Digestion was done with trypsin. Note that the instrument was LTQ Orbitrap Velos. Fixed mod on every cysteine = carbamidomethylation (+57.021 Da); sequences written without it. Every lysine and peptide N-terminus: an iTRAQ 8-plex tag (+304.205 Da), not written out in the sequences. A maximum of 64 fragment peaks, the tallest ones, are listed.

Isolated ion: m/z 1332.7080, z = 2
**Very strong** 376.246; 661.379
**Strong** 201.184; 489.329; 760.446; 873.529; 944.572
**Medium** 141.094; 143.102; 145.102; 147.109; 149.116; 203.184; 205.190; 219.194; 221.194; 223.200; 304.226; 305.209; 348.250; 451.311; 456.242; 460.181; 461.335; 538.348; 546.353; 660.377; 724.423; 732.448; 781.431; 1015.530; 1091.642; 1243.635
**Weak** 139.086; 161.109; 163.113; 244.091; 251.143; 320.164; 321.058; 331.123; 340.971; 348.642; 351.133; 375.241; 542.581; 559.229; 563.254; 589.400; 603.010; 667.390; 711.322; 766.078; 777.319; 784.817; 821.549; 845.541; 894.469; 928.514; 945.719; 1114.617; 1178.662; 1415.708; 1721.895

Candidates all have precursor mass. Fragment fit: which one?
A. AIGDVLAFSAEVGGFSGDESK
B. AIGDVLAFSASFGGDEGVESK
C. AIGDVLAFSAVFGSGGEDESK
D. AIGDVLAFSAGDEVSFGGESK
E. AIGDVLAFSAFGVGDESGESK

AIGDVLAFSAGDEVSFGGESK, choice D. Ion types: b and y; matched: 13 for A, 13 for B, 13 for C, 19 for D and 14 for E.

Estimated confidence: 0.99
Peak assignments:
376.246  b(1)
661.379  b(4)
760.446  b(5)
489.329  b(2)
873.529  b(6)
944.572  b(7)
781.431  y(5)
538.348  y(2)
1015.530  y(7)
305.209  whole tag
348.250  a(1)
451.311  y(1)
732.448  a(5)
1091.642  b(8)
546.353  b(3)
461.335  a(2)
1243.635  y(9)
724.423  y(4)
928.514  y(6)
845.541  a(6)
667.390  y(3)
1178.662  b(9)
1114.617  y(8)
331.123  internal SAGD
1415.708  y(11)
244.091  internal AGD